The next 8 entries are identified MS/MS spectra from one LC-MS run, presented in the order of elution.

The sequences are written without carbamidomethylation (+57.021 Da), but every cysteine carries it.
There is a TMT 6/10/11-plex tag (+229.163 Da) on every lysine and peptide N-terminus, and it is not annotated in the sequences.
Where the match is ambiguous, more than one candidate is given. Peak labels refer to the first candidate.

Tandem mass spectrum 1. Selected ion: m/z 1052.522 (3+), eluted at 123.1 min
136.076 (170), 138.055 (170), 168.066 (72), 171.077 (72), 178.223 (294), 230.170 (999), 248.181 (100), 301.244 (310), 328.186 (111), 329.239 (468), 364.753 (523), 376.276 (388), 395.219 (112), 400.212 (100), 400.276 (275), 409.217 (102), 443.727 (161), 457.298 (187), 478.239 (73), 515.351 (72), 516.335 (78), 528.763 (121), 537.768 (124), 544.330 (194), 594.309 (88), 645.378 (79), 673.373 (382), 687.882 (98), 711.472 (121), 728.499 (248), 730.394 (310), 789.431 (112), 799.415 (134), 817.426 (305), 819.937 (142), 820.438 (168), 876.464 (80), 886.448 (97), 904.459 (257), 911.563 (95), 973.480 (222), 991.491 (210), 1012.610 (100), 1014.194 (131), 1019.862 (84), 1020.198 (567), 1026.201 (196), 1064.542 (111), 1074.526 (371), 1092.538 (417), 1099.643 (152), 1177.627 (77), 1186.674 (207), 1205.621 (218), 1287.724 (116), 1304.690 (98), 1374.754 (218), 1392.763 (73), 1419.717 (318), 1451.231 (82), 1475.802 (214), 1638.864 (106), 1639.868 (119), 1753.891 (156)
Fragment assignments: 376.28 [y(1)+ +K] | 728.50 [y(4)+ +PVR] | 364.75 [y(4)++] | 329.24 [b(1)+ +V] | 400.28 [b(2)+ +A] | 457.30 [b(3)+ +G] | 544.33 [b(4)+ +S] | 673.37 [b(5)+ +E] | 730.39 [b(6)+ +G] | 817.43 [b(7)+ +S] | 904.46 [b(8)+ +S] | 991.49 [b(9)+ +S] | 1092.54 [b(10)+ +T] | 1205.62 [b(11)+ +L] | 1304.69 [b(12)+ +V] | 1419.72 [b(13)+ +D] | 515.35 [y(2)-NH3+] | 711.47 [y(4)-NH3+] | 911.56 [y(7)-H3PO4+] | 1012.61 [y(8)-H3PO4+] | 1099.64 [y(9)-H3PO4+] | 1186.67 [y(10)-H3PO4+] | 1287.72 [y(11)-H3PO4+] | 1374.75 [y(12)-H3PO4+] | 687.88 [y(12)-H3PO4++] | 1475.80 [y(13)-H3PO4+] | 1638.86 [y(14)-H3PO4+] | 819.94 [y(14)-H3PO4++] | 1753.89 [y(15)-H3PO4+] | 799.42 [b(7)-H2O+] | 886.45 [b(8)-H2O+] | 973.48 [b(9)-H2O+] | 1074.53 [b(10)-H2O+] | 301.24 [a(1)+] | 516.34 [a(4)+] | 645.38 [a(5)+] | 789.43 [a(7)+] | 876.46 [a(8)+] | 1064.54 [a(10)+] | 1177.63 [a(11)+] | 1019.86 [p-H3PO4+++] | 328.19 [internal-LVD] | 136.08 [imm. Y] | 230.17 [tag ion] | 820.44 [y(14)-H3PO4++ isotope] | 1639.87 [y(14)-H3PO4+ isotope]
Candidates:
- VAGSEGSSSTLVDYTSTSSTGGS[Phospho]PVRK | 0.98
Calculated mass: 3154.5437 Da
Explained intensity: 79%
Cleavages seen: 15 of 26
Species: Mus musculus

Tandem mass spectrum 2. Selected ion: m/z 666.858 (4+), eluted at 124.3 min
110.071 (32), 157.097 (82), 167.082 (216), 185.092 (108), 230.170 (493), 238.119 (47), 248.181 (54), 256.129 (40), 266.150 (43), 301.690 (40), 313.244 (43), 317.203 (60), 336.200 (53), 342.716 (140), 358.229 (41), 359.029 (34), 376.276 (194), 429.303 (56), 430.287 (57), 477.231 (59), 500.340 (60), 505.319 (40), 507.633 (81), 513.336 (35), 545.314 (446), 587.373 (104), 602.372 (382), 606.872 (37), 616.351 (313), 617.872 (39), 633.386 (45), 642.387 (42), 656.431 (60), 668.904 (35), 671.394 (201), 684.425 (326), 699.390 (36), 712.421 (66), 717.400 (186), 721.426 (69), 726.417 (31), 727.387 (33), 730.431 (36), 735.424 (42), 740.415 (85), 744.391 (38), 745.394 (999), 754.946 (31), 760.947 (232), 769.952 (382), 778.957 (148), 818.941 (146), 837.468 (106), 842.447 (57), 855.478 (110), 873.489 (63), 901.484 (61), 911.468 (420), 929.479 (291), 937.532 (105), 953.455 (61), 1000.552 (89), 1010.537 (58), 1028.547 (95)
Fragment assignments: 376.28 [y(1)+ +K] | 505.32 [y(2)+ +E] | 602.37 [y(3)+ +P] | 301.69 [y(3)++] | 953.46 [y(6)+ +PSS[Phospho]] | 477.23 [y(6)++] | 818.94 [y(11)++] | 317.20 [b(1)+ +S] | 430.29 [b(2)+ +L] | 545.31 [b(3)+ +D] | 616.35 [b(4)+ +A] | 745.39 [b(5)+ +E] | 842.45 [b(6)+ +P] | 929.48 [b(7)+ +S] | 1028.55 [b(8)+ +V] | 671.39 [y(4)-H3PO4+] | 336.20 [y(4)-H3PO4++] | 855.48 [y(6)-H3PO4+] | 606.87 [y(7)-H3PO4++] | 642.39 [y(8)-H3PO4++] | 721.43 [y(10)-H3PO4++] | 769.95 [y(11)-H3PO4++] | 727.39 [b(5)-H2O+] | 911.47 [b(7)-H2O+] | 1010.54 [b(8)-H2O+] | 717.40 [a(5)+] | 901.48 [a(7)+] | 1000.55 [a(8)+] | 157.10 [internal-PS-CO] | 167.08 [internal-PS-H2O] | 185.09 [internal-PS] | 238.12 [internal-PSA-H2O] | 256.13 [internal-PSA] | 429.30 [internal-AK] | 500.34 [internal-AAK] | 587.37 [internal-SAAK] | 684.43 [internal-PSAAK] | 230.17 [tag ion]
Candidates:
- SLDAEPSVPSAAKPSS[Phospho]PEK | 0.98
Calculated mass: 2663.4028 Da
Explained intensity: 79%
Cleavages seen: 12 of 18
Species: Mus musculus

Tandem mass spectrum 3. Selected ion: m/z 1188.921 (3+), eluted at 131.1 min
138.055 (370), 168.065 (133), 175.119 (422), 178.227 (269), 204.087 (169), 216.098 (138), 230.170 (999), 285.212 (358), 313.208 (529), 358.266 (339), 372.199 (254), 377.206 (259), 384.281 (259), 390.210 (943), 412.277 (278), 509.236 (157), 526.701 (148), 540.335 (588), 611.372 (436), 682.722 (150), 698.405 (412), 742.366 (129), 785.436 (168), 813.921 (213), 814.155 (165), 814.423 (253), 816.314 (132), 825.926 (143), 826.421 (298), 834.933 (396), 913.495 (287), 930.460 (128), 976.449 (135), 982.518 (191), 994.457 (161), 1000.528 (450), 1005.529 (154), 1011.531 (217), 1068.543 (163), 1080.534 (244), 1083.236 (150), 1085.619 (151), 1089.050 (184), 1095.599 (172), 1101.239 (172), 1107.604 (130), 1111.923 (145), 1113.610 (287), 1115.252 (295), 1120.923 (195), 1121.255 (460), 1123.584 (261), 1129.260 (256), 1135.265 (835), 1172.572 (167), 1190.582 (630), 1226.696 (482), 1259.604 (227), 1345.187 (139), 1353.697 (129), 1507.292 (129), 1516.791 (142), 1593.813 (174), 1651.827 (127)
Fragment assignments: 175.12 [y(1)+ +R] | 390.21 [y(3)+ +QS] | 994.46 [y(9)+] | 1190.58 [y(11)+ +PV] | 377.21 [b(1)+ +M[Oxidation]] | 372.20 [y(3)-H2O+] | 976.45 [y(9)-H2O+] | 1172.57 [y(11)-H2O+] | 1259.60 [y(12)-H3PO4+] | 834.93 [y(15)-H3PO4++] | 1089.05 [y(20)-H3PO4++] | 412.28 [b(2)-CH4SO+] | 540.34 [b(3)-CH4SO+] | 611.37 [b(4)-CH4SO+] | 698.41 [b(5)-CH4SO+] | 785.44 [b(6)-CH4SO+] | 913.50 [b(7)-CH4SO+] | 1000.53 [b(8)-CH4SO+] | 1113.61 [b(9)-CH4SO+] | 1226.70 [b(10)-CH4SO+] | 509.24 [internal-PPAQD] | 230.17 [tag ion]
Candidates:
- M[Oxidation]VQASSQSLLPPAQDRPRS[Phospho]PVPSAFSDQSR | 0.85
Calculated mass: 3563.7395 Da
Explained intensity: 47%
Cleavages seen: 5 of 29
Species: Mus musculus

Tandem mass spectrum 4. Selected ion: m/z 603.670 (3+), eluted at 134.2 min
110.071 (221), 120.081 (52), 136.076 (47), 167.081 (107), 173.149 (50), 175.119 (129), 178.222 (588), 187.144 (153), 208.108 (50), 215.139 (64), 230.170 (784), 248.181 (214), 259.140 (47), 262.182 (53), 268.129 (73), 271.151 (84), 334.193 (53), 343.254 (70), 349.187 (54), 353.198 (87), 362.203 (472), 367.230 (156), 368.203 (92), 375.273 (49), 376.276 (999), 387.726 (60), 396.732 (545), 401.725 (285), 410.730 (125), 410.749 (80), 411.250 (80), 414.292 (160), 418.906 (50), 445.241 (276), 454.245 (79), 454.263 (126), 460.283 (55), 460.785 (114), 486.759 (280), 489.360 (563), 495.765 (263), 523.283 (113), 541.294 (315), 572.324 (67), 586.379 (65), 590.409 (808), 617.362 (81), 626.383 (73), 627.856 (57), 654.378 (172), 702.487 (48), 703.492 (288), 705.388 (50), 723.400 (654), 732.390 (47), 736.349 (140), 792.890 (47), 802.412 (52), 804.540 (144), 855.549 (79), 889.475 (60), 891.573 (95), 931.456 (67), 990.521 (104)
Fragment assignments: 376.28 [y(1)+ +K] | 489.36 [y(2)+ +L] | 590.41 [y(3)+ +T] | 703.49 [y(4)+ +L] | 804.54 [y(5)+ +T] | 891.57 [y(6)+ +S] | 367.23 [b(1)+ +H] | 454.26 [b(2)+ +S] | 541.29 [b(3)+ +S] | 271.15 [b(3)++] | 654.38 [b(4)+ +I] | 523.28 [b(3)-H2O+] | 723.40 [b(5)-H3PO4+] | 362.20 [b(5)-H3PO4++] | 410.73 [b(6)-H3PO4++] | 454.25 [b(7)-H3PO4++] | 626.38 [a(4)+] | 187.14 [internal-TL-CO] | 215.14 [internal-TL] | 110.07 [imm. H] | 230.17 [tag ion]
Candidates:
- HSSIS[Phospho]PSTLTLK | 0.99
Calculated mass: 1807.9851 Da
Explained intensity: 56%
Cleavages seen: 10 of 11
Species: Mus musculus

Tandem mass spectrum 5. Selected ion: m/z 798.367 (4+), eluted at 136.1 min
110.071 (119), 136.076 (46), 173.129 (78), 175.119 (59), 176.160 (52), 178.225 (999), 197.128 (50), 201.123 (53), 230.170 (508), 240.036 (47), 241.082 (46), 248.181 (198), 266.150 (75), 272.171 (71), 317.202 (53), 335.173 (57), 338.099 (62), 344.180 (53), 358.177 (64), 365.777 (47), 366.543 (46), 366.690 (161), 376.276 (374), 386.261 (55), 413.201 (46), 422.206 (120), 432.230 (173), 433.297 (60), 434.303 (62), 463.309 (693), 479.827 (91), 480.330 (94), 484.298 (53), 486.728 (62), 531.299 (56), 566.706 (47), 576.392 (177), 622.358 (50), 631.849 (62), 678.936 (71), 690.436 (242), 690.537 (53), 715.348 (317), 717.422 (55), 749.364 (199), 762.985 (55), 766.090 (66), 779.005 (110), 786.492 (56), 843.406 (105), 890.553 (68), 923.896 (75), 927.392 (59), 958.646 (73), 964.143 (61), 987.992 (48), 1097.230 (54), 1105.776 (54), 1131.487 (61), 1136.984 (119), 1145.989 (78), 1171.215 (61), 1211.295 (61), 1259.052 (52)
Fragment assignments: 376.28 [y(1)+ +K] | 463.31 [y(2)+ +S] | 576.39 [y(3)+ +L] | 690.44 [y(4)+ +N] | 890.55 [y(6)+ +SI] | 317.20 [b(1)+ +S] | 432.23 [b(2)+ +D] | 531.30 [b(3)+ +V] | 786.49 [y(5)-NH3+] | 987.99 [y(15)-NH3++] | 715.35 [b(5)-H3PO4+] | 843.41 [b(6)-H3PO4+] | 923.90 [b(14)-H3PO4++] | 1259.05 [b(20)-H3PO4++] | 230.17 [tag ion]
Candidates:
- SDVS[Phospho]DQEEDEESERCPVSINLSK | 0.99
Calculated mass: 3189.4426 Da
Explained intensity: 40%
Cleavages seen: 8 of 22
Species: Mus musculus

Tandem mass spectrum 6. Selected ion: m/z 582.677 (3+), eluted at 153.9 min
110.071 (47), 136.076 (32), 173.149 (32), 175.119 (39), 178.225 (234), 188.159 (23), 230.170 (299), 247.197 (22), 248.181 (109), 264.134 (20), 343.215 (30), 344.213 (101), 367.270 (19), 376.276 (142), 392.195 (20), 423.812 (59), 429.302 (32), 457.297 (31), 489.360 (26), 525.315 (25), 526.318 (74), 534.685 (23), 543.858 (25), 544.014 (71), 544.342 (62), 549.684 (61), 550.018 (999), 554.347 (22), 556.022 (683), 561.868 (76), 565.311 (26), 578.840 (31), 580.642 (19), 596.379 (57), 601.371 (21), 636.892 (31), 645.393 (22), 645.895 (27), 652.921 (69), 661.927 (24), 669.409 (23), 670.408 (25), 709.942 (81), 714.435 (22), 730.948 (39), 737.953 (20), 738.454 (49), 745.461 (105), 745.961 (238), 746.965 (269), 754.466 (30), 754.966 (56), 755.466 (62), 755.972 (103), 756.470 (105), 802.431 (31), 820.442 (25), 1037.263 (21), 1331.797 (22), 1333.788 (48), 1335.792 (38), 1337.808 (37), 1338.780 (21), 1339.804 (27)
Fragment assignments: 376.28 [y(1)+ +K] | 367.27 [y(2)++ +K] | 423.81 [y(3)++ +I] | 561.87 [y(5)++ +FE] | 344.21 [b(1)+ +N] | 457.30 [b(2)+ +L] | 596.38 [y(6)-H3PO4++] | 652.92 [y(7)-H3PO4++] | 526.32 [b(3)-H3PO4+] | 802.43 [b(5)-H3PO4+] | 636.89 [b(7)-H3PO4++] | 429.30 [a(2)+] | 550.02 [p-H3PO4+++] | 230.17 [tag ion]
Candidates:
- NLS[Phospho]FEIKK | 0.99
Calculated mass: 1745.0097 Da
Explained intensity: 38%
Cleavages seen: 6 of 7
Species: Mus musculus

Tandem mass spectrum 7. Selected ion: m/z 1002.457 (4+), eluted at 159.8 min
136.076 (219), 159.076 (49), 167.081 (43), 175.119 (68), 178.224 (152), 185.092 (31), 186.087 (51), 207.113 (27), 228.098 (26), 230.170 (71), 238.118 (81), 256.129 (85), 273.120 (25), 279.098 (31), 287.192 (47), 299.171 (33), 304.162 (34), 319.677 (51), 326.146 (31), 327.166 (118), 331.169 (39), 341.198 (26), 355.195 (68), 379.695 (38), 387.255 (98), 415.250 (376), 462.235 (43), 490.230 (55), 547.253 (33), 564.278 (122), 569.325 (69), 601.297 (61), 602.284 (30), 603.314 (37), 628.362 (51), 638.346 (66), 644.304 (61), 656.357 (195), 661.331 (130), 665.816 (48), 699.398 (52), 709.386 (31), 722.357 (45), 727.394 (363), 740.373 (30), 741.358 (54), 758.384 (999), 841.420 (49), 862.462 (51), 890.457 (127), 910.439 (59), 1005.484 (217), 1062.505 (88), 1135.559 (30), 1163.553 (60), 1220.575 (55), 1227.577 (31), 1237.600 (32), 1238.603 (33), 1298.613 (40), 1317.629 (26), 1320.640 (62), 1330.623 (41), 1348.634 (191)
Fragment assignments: 175.12 [y(1)+ +R] | 304.16 [y(2)+ +E] | 564.28 [y(4)+ +PY] | 661.33 [y(5)+ +P] | 331.17 [y(5)++] | 758.38 [y(6)+ +P] | 379.70 [y(6)++] | 287.19 [b(1)+ +G] | 415.25 [b(2)+ +Q] | 569.33 [b(4)+ +PG] | 656.36 [b(5)+ +S] | 727.39 [b(6)+ +A] | 890.46 [b(7)+ +Y] | 1005.48 [b(8)+ +D] | 1062.51 [b(9)+ +G] | 1163.55 [b(10)+ +T] | 1220.58 [b(11)+ +G] | 1348.63 [b(12)+ +Q] | 547.25 [y(4)-NH3+] | 644.30 [y(5)-NH3+] | 740.37 [y(6)-H2O+] | 741.36 [y(6)-NH3+] | 841.42 [y(7)-H3PO4+] | 1227.58 [y(11)-H3PO4+] | 1298.61 [y(12)-H3PO4+] | 638.35 [b(5)-H2O+] | 709.39 [b(6)-H2O+] | 1330.62 [b(12)-H2O+] | 387.26 [a(2)+] | 628.36 [a(5)+] | 699.40 [a(6)+] | 862.46 [a(7)+] | 1135.56 [a(10)+] | 1320.64 [a(12)+] | 159.08 [internal-SA] | 167.08 [internal-PS-H2O] | 185.09 [internal-PS] | 186.09 [internal-GQ] | 238.12 [internal-PSA-H2O] | 256.13 [internal-PSA] | 273.12 [internal-SQG] | 279.10 [internal-YD] | 299.17 [internal-GAVA] | 327.17 [internal-PSAA] | 490.23 [internal-PSAAY] | 603.31 [internal-PSAAYL] | 136.08 [imm. Y] | 230.17 [tag ion]
Candidates:
- GQPGSAYDGTGQPSAAYLSMSQGAVANANST[Phospho]PPPYER | 0.85
- GQPGSAYDGTGQPSAAYLSMSQGAVANANS[Phospho]TPPPYER | 0.10
Calculated mass: 4005.8043 Da
Explained intensity: 87%
Cleavages seen: 16 of 36
Species: Mus musculus

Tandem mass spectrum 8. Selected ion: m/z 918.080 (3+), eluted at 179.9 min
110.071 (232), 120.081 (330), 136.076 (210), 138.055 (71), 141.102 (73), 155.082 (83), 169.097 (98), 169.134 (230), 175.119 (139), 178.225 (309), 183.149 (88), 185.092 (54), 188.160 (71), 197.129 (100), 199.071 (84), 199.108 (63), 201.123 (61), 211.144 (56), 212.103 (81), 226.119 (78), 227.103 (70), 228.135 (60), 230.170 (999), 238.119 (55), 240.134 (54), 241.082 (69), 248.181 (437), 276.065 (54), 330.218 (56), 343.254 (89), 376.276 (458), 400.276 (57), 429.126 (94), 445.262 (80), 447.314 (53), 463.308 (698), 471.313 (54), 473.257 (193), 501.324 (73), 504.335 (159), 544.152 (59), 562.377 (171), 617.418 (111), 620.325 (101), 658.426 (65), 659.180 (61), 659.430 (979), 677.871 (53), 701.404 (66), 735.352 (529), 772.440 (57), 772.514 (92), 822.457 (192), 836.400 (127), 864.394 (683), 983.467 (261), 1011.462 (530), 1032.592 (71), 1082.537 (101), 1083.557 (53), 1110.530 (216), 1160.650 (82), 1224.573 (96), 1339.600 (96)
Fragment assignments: 376.28 [y(1)+ +K] | 463.31 [y(2)+ +S] | 562.38 [y(3)+ +V] | 659.43 [y(4)+ +P] | 330.22 [y(4)++] | 772.51 [y(5)+ +L] | 473.26 [b(3)+ +GGE] | 620.33 [b(4)+ +F] | 735.35 [b(5)+ +D] | 864.39 [b(6)+ +E] | 1011.46 [b(7)+ +F] | 1110.53 [b(8)+ +V] | 1224.57 [b(9)+ +N] | 1339.60 [b(10)+ +D] | 445.26 [a(3)+] | 836.40 [a(6)+] | 983.47 [a(7)+] | 1082.54 [a(8)+] | 169.13 [internal-PV-CO] | 183.15 [internal-LP-CO] | 197.13 [internal-PV] | 211.14 [internal-LP] | 120.08 [imm. F] | 230.17 [tag ion]
Candidates:
- GGEFDEFVNDDT[Phospho]DDDLPVSK | 0.99
Calculated mass: 2751.2206 Da
Explained intensity: 65%
Cleavages seen: 13 of 19
Species: Mus musculus

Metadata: This sample is of Mus musculus origin. Phosphoproteomic comparison of IRE1 knockout mouse embryonic fibroblasts with knockout cells re-expressing HA-tagged IRE1, grown in 25 mM glucose medium. Biological replicates of both genotypes were TMT-labelled, pooled and analysed in a single multiplexed run after phosphopeptide enrichment. Lysis, trypsin digestion, TMT labelling, pooling, Fe-NTA phosphopeptide enrichment; nanoLC C18 180 min gradient on Orbitrap Fusion Lumos, DDA with HCD MS2 in Orbitrap. The sample: strain: mouse embryonic fibroblasts; material: cells; medium: 25 mM glucose medium; extract: Fe-NTA phosphopeptide enrichment; mixed genotypes: IRE1 knockout and IRE1 knockout with IRE1-HA re-expression. Digestion was done with trypsin. The measurements used Orbitrap Fusion Lumos as the mass spectrometer and HCD for fragmentation.